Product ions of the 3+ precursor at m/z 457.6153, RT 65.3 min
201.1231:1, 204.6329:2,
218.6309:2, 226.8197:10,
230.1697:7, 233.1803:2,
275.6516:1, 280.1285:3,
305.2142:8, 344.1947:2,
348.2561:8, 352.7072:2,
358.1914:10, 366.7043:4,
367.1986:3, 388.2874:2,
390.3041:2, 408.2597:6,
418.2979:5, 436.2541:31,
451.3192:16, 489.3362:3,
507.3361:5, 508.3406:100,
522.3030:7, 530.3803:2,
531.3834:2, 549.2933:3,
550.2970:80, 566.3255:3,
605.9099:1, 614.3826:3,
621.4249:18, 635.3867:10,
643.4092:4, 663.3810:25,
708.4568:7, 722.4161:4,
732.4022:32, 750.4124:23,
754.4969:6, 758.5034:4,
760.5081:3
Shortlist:
1. (+304.21)-MNLSIGK(+304.21) - confident, 99%
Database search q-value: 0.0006; Protein match: Adenylate kinase (adk, P61115); Location: 101-107
Assignments:
201.1231:1 <LS internal>, 204.6329:2 <unassigned>,
218.6309:2 <unassigned>, 226.8197:10 <unassigned>,
230.1697:7 <unassigned>, 233.1803:2 <unassigned>,
275.6516:1 <unassigned>, 280.1285:3 <unassigned>,
305.2142:8 <cleaved tag>, 344.1947:2 <unassigned>,
348.2561:8 <unassigned>, 352.7072:2 <unassigned>,
358.1914:10 <unassigned>, 366.7043:4 <unassigned>,
367.1986:3 <unassigned>, 388.2874:2 <unassigned>,
390.3041:2 <unassigned>, 408.2597:6 <a(1)>,
418.2979:5 <unassigned>, 436.2541:31 <b(1)>,
451.3192:16 <y(1)>, 489.3362:3 <unassigned>,
507.3361:5 <unassigned>, 508.3406:100 <y(2)>,
522.3030:7 <a(2)>, 530.3803:2 <unassigned>,
531.3834:2 <unassigned>, 549.2933:3 <unassigned>,
550.2970:80 <b(2)>, 566.3255:3 <unassigned>,
605.9099:1 <unassigned>, 614.3826:3 <unassigned>,
621.4249:18 <y(3)>, 635.3867:10 <a(3)>,
643.4092:4 <unassigned>, 663.3810:25 <b(3)>,
708.4568:7 <y(4)>, 722.4161:4 <a(4)>,
732.4022:32 <b(4)-H2O>, 750.4124:23 <b(4)>,
754.4969:6 <unassigned>, 758.5034:4 <unassigned>,
760.5081:3 <unassigned>

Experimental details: Source species: Bdellovibrio bacteriovorus HD100. Sample conditions: strain: HD100 and K-12 MG1655; material: cell pellet; genotype: wild type; medium: Ca/HEPES buffer. Digestion was done with trypsin. The mass spectrometer was Orbitrap Fusion Lumos.